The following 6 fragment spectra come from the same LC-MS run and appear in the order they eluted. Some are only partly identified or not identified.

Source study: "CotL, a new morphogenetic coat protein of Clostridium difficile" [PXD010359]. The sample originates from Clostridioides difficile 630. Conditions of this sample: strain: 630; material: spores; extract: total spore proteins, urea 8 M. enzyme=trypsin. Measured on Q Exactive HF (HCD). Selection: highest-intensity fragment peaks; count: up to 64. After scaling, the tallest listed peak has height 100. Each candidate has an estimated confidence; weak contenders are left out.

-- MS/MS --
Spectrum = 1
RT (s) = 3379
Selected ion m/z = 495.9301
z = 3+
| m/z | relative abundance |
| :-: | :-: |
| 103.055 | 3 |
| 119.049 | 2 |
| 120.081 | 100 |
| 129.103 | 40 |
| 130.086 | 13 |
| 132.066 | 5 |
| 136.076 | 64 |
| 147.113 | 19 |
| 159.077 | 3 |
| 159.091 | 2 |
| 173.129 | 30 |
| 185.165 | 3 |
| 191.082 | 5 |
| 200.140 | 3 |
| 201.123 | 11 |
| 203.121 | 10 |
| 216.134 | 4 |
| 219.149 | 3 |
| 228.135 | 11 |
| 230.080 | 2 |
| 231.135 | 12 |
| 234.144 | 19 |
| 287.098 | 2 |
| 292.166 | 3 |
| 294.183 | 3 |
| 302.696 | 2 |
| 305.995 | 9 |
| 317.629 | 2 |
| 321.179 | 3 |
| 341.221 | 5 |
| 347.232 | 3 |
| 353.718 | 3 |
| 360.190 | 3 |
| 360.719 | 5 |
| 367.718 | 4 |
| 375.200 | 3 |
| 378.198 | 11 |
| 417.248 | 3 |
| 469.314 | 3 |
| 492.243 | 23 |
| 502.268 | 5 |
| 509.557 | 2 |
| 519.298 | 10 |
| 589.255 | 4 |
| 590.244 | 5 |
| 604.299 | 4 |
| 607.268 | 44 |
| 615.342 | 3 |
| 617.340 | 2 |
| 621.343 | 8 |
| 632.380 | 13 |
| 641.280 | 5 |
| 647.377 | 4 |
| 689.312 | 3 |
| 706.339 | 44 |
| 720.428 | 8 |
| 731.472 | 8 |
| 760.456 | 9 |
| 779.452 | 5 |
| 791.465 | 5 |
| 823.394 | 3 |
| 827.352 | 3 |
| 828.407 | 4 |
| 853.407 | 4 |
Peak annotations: y1 at 147.113, y2 at 234.144, y3 at 321.179, y4 at 378.198, y5 at 492.243, y6 at 607.268, y7 at 706.339, y8 at 853.407, b2 at 292.166, b4 at 519.298, b5 at 632.380, b6 at 779.452, y1-H2O at 129.103, y1-NH3 at 130.086, y2-H2O at 216.134, y4-H2O at 360.190, y6-H2O at 589.255, y6-NH3 at 590.244, y7-NH3 at 689.312, b4-NH3 at 502.268, int(IN-CO) at 200.140, int(IN) at 228.135, int(DN) at 230.080, int(DNG) at 287.098, int(INL) at 341.221, int(KINL) at 469.314, imm(F) at 120.081, imm(Y) at 136.076
Hits:
  YKINLFVDNGSSK selected as M+1: confident
Mods: none; Molecular formula: C67H105N17O21; From protein: endopeptidase La (CD630_05640, Q189A7)

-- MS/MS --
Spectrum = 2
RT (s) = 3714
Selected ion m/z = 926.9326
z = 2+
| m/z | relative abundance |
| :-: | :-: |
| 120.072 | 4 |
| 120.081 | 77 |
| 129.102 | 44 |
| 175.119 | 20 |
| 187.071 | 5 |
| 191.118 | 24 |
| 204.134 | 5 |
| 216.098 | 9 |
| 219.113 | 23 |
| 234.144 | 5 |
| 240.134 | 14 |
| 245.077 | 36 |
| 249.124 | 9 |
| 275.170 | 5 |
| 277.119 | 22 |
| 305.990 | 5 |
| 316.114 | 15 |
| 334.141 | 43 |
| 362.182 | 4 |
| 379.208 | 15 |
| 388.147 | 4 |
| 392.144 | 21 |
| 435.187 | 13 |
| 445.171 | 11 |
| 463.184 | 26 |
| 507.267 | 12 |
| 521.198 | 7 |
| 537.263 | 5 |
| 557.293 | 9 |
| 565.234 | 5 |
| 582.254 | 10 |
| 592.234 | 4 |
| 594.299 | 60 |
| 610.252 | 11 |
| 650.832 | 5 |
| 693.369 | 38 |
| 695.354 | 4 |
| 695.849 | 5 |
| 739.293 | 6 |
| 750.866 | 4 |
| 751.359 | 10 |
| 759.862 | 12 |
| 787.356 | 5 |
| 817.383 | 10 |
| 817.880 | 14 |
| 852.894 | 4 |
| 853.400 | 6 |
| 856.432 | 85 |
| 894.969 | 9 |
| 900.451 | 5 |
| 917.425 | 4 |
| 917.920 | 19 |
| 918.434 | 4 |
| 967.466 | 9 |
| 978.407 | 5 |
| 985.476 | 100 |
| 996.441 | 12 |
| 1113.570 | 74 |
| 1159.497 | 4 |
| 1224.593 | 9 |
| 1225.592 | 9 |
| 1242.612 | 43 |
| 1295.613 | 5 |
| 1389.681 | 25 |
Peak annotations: y1 at 175.119, y3 at 379.208, y4 at 507.267, y5 at 594.299, y6 at 693.369, y7 at 856.432, y8 at 985.476, y9 at 1113.570, y9 2+ at 557.293, y10 at 1242.612, y11 at 1389.681, y12 2+ at 759.862, y13 2+ at 817.383, y14 2+ at 852.894, b2 at 219.113, b3 at 334.141, b4 at 463.184, b5 at 610.252, b6 at 739.293, b8 at 996.441, b9 at 1159.497, y3-NH3 at 362.182, y8-H2O at 967.466, y10-H2O at 1224.593, y10-NH3 at 1225.592, y12-H2O 2+ at 750.866, y12-NH3 2+ at 751.359, b4-H2O at 445.171, a2 at 191.118, a4 at 435.187, a5 at 582.254, parent-H2O 2+ at 917.425, parent-NH3 2+ at 917.920, int(AD) at 187.071, int(SQ) at 216.098, int(DE) at 245.077, int(EF-CO) at 249.124, int(EF) at 277.119, int(ADE) at 316.114, int(DEF) at 392.144, imm(F) at 120.081, y13 2+ isotope at 817.880, y14 2+ isotope at 853.400
Hits:
  FADEFEKEYVSQGFR selected as M+1: confident
Mods: none; Molecular formula: C85H118N20O27; From protein: V-type ATP synthase beta chain (atpB, Q184E3)

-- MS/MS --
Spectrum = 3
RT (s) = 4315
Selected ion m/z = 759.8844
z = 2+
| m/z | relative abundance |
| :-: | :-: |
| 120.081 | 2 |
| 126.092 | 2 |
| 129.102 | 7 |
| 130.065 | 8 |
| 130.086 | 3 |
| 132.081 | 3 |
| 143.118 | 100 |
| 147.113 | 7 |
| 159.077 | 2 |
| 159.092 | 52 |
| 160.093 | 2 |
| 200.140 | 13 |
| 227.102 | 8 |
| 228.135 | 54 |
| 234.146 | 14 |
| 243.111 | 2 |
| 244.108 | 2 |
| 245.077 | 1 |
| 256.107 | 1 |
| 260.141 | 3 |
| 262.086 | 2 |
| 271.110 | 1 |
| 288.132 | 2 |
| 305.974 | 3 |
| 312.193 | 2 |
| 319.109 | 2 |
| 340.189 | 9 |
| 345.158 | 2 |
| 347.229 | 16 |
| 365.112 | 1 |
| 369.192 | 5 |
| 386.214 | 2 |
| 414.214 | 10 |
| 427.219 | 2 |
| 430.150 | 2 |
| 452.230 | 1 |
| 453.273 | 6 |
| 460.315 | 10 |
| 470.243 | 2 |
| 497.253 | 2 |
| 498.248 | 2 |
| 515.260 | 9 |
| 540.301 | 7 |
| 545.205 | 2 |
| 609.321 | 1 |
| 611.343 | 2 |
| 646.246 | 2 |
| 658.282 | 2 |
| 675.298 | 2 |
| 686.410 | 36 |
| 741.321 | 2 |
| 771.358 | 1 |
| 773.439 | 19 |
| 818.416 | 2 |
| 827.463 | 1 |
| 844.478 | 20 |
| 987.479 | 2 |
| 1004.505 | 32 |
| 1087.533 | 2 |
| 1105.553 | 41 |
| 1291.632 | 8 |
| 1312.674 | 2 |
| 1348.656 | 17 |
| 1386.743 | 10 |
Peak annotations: y1 at 147.113, y2 at 234.146, y3 at 347.229, y4 at 460.315, y6 at 686.410, y7 at 773.439, y8 at 844.478, y9 at 1004.505, y10 at 1105.553, y11 at 1291.632, y12 at 1348.656, b2 at 228.135, b3 at 414.214, b4 at 515.260, b5 at 675.298, y1-H2O at 129.102, y1-NH3 at 130.086, y9-NH3 at 987.479, y10-H2O at 1087.533, b4-H2O at 497.253, a1 at 143.118, a2 at 200.140, a3 at 386.214, int(AS) at 159.077, int(PE) at 227.102, int(GW) at 244.108, int(WT-CO) at 260.141, int(TC[Carbamidomethyl]) at 262.086, int(WT) at 288.132, int(C[Carbamidomethyl]AS) at 319.109, int(PEI) at 340.189, int(GWT) at 345.158, int(SPEI) at 427.219, int(PEIL) at 453.273, int(PEILS) at 540.301, imm(W) at 159.092, imm(W) isotope at 160.093
Hits:
  [Carbamidomethyl]-LGWTC[Carbamidomethyl]ASPEILSK: probable
Mods: carbamidomethylation on the N-terminus and carbamidomethylation on C5; Molecular formula: C67H107N17O21S; Error: -0.4 ppm; From protein: Aminotransferase (CD630_36640, Q181R8)

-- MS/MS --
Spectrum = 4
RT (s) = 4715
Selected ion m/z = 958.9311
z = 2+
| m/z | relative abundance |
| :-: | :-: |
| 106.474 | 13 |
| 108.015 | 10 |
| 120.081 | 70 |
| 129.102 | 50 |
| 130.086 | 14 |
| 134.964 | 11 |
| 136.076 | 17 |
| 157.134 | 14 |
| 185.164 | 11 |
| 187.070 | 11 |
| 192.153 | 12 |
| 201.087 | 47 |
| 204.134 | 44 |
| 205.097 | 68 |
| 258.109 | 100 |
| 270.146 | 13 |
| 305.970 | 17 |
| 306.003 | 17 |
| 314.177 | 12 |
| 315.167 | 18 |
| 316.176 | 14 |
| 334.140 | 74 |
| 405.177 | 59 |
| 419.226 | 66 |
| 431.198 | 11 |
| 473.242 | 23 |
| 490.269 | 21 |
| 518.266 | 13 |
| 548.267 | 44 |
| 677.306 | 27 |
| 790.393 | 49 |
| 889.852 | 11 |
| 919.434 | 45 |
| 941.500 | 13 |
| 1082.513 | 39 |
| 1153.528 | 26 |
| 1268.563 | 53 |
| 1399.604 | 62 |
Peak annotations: nothing assigned
Hits: no confident match

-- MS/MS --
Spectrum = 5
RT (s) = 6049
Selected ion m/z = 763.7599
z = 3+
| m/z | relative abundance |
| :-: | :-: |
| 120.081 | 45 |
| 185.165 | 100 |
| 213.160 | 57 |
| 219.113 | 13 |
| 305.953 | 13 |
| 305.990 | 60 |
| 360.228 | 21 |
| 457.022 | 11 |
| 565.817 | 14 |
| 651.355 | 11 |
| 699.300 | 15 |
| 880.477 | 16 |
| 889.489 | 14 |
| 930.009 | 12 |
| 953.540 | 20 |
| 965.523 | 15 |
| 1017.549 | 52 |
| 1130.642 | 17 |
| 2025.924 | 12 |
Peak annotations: y8 at 889.489, y10 at 1017.549, y11 at 1130.642, y11 2+ at 565.817, b2 at 213.160, b3 at 360.228, a2 at 185.165, int(FA) at 219.113, imm(F) at 120.081
Hits:
  VLFAVDELTGLIGAAAIM[Oxidation]RPSK selected as M+1: possible

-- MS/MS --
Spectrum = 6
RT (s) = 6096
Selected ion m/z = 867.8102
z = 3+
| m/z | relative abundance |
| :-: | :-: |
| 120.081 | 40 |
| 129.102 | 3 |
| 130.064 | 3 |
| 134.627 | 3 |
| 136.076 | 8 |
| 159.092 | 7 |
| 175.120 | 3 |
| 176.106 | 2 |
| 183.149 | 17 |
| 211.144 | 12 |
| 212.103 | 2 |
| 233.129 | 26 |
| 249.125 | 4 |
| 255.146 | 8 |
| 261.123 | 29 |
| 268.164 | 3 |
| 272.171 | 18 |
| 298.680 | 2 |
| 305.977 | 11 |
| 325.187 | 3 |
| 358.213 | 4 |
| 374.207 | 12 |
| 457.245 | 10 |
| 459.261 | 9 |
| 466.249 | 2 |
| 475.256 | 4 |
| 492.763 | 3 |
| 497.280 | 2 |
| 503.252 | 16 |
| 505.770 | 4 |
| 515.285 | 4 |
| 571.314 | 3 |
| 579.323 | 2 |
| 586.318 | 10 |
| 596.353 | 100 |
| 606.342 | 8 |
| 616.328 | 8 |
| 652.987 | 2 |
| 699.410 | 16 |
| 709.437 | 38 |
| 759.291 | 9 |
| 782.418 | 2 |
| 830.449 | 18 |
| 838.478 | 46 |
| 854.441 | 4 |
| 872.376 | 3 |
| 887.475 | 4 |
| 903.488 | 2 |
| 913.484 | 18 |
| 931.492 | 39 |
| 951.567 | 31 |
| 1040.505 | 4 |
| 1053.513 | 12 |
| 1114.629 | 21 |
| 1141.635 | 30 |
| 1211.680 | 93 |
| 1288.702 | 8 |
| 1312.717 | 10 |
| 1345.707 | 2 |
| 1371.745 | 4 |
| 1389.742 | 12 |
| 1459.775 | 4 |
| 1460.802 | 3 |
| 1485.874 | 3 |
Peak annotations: y1 at 175.120, y2 at 272.171, y5 at 596.353, y5 2+ at 298.680, y6 at 709.437, y7 at 838.478, y8 at 951.567, y9 at 1114.629, y10 at 1211.680, y10 2+ at 606.342, y11 at 1312.717, y12 at 1459.775, b5 at 515.285, b6 at 586.318, b7 at 699.410, b8 at 830.449, b9 at 931.492, b9 2+ at 466.249, b11 at 1141.635, b11 2+ at 571.314, b12 at 1288.702, b13 at 1389.742, y2-NH3 at 255.146, y5-NH3 at 579.323, b5-H2O at 497.280, b9-H2O at 913.484, b9-H2O 2+ at 457.245, b10-H2O 2+ at 505.770, b13-H2O at 1371.745, int(PI-CO) at 183.149, int(PI) at 211.144, int(PN) at 212.103, int(PY-CO) at 233.129, int(FT) at 249.125, int(PY) at 261.123, int(IPN) at 325.187, int(PIF) at 358.213, int(PYL) at 374.207, int(TPIF) at 459.261, int(TPYL) at 475.256, int(PYLE) at 503.252, imm(F) at 120.081, imm(Y) at 136.076
Hits:
  KGDTIALMTPIFTPYLEIPNLPR selected as M+1: confident
Mods: none; Molecular formula: C121H194N28O33S; From protein: Aminotransferase (CD630_25150, Q182K1)